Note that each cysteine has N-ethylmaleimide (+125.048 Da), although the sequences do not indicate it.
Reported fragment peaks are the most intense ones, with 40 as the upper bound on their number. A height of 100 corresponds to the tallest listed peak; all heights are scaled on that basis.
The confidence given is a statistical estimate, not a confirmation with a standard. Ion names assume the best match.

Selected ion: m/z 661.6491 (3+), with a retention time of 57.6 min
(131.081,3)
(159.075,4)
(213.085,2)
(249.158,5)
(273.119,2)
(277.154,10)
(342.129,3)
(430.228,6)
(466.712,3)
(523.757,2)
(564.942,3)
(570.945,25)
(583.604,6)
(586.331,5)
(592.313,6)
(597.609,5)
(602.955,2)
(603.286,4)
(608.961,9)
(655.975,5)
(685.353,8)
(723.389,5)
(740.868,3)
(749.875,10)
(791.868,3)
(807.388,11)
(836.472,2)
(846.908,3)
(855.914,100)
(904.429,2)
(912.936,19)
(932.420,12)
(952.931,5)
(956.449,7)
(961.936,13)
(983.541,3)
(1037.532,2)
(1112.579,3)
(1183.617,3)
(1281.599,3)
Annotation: 855.914 y14++ | 570.945 y14+++ | 912.936 y15++ | 807.388 y13++ | 749.875 y12++ | 608.961 y15+++ | 685.353 y11++ | 956.449 y16++ | 592.313 y10++ | 430.228 y4 | 723.389 y6 | 586.331 y5 | 655.975 precursor-NH3+++ | 159.075 b2 | 1183.617 y10 | 846.908 y14-H2O++ | 1112.579 y9 | 131.081 a2 | 983.541 y8 | 740.868 y12-H2O++ | 342.129 internal PDE | 836.472 y7 | 213.085 internal PD | 904.429 y15-NH3++ | 273.119 b3
Top hit: ASNPDEWAEFLHRPGEK
Assignment confidence: confident
Mass error: -1.4 ppm | Share of listed intensity explained: 76% | Bonds covered: 13 of 16 | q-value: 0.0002 | Neutral mass: 1981.925 Da

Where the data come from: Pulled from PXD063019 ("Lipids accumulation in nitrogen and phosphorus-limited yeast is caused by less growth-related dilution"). The study covers Yarrowia lipolytica and Rhodotorula toruloides. Protease: trypsin. Fragmentation used: HCD.